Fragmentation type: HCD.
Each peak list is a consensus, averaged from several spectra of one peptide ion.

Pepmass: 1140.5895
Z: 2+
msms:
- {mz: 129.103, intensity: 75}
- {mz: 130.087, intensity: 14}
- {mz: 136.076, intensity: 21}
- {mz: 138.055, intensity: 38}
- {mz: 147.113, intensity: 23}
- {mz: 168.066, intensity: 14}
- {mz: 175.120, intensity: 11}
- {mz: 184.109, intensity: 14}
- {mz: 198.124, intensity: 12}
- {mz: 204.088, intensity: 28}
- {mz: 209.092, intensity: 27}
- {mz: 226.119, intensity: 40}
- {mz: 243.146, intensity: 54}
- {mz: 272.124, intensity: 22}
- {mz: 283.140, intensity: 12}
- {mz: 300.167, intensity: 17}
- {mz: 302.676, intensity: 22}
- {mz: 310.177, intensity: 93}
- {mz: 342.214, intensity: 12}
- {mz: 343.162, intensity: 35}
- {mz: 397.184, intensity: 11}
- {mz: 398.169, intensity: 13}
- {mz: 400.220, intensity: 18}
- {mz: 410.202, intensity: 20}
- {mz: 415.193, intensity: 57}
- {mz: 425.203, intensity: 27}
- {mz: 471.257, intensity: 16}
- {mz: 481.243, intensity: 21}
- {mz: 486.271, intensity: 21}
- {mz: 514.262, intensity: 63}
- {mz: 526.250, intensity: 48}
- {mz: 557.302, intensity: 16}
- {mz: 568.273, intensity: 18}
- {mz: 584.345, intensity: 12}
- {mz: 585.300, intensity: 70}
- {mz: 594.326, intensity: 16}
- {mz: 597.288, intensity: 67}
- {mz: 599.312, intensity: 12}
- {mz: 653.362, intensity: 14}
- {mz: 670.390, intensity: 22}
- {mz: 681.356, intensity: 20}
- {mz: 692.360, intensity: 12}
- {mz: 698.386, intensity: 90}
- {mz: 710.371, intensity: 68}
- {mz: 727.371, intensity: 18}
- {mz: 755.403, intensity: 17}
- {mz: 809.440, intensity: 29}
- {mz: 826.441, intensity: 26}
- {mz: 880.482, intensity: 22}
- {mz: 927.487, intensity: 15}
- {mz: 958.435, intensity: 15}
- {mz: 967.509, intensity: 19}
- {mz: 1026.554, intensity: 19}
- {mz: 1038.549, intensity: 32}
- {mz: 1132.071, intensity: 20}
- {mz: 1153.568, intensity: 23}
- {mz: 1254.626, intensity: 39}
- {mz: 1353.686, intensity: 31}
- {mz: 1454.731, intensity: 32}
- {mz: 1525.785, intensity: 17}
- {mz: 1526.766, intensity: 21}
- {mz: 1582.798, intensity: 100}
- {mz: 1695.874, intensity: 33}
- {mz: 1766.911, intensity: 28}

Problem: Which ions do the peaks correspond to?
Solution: y1-18 at 129.103; y1-17 at 130.087; Y immonium at 136.076; y1 at 147.113; b2-17 at 226.119; b2 at 243.146; GDV internal at 272.124; b3-17 at 283.140; b3 at 300.167; y2 at 310.177; GDVA internal at 343.162; b4-18 at 397.184; b4-17 at 398.169; KGDV internal at 400.220; b4 at 415.193; y3 at 425.203; a5 at 486.271; b5 at 514.262; y4 at 526.250; a6 at 557.302; b6-17 at 568.273; b6 at 585.300; y5 at 597.288; a7 at 670.390; b7-17 at 681.356; y6-18 at 692.360; b7 at 698.386; y6 at 710.371; b16-18^2+ at 727.371; b8 at 755.403; y7 at 809.440; b9 at 826.441; y8 at 880.482; b10 at 927.487; y9 at 967.509; b11 at 1026.554; y10 at 1038.549; parent-17^2+ at 1132.071; y11 at 1153.568; y12 at 1254.626; y13 at 1353.686; y14 at 1454.731; y15 at 1525.785; y15 13C at 1526.766; y16 at 1582.798; y17 at 1695.874; y18 at 1766.911

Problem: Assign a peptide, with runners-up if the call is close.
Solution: NKGDVAIGATVTDASAVLATDYK - 99%

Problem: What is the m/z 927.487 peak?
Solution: m/z: 927.487 | Ion: b10 | Description: the first 10 residues (NKGDVAIGAT), charge 1+

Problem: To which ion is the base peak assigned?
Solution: Peak at m/z 1582.798, assigned y16: the last 16 residues (GATVTDASAVLATDYK), charge 1+.

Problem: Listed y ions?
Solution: y1, y2, y3, y4, y5, y6, y7, y8, y9, y10, y11, y12, y13, y14, y15, y16, y17 and y18.

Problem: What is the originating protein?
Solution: Flagellar hook-associated protein 1 (flgK, P33235), residues 341 to 363.